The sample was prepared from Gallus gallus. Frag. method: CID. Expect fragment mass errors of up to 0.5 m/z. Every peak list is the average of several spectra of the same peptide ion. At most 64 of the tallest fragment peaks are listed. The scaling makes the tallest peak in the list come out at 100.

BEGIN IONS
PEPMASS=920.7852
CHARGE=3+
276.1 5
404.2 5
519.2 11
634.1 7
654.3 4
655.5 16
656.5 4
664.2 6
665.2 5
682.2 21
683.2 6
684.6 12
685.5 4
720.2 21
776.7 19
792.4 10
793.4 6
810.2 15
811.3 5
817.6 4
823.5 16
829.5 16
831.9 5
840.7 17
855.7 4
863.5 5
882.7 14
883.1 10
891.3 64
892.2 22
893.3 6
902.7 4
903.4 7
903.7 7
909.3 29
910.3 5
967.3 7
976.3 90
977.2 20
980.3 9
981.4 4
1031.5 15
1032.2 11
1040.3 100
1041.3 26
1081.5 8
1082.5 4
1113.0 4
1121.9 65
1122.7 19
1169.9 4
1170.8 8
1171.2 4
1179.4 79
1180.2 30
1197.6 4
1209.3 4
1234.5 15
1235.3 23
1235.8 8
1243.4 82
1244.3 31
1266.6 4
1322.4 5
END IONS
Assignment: DC[Carbamidomethyl]QDYQVATQIATGQFAAHPAIQVK
Reliability: 0.99
Close rivals: none
Modifications: carbamidomethylation on C2; Molecular formula: C120H186N34O39S; Matched intensity: 71%; Backbone bonds with an ion: 14 of 24; Organism: Gallus gallus; Order taken from the database: D1-C2, T9-Q10, G14-A17, P20-K25
Interpreted peaks:
276.1 → b2
404.2 → b3
519.2 → b4
634.1 → y12++
655.5 → y6
656.5 → y6 isotope
664.2 → b5-H2O
682.2 → b5
683.2 → b5 isotope
684.6 → y13++
720.2 → y14++
776.7 → y15++ or b14++
792.4 → y7
793.4 → y7 isotope
810.2 → b6
811.3 → b6 isotope
829.5 → y23+++
840.7 → y16++ or b15++
863.5 → y8
882.7 → y24+++ or y17-NH3++
891.3 → y17++ or b7-H2O
909.3 → b7
910.3 → b7 isotope
976.3 → y19++
980.3 → b8
981.4 → b8 isotope
1031.5 → y20-NH3++ or y20-H2O++
1040.3 → y20++
1081.5 → y10 or b9
1121.9 → y21++
1179.4 → y22++
1209.3 → b10
1243.4 → y23++
1266.6 → y12
1322.4 → b11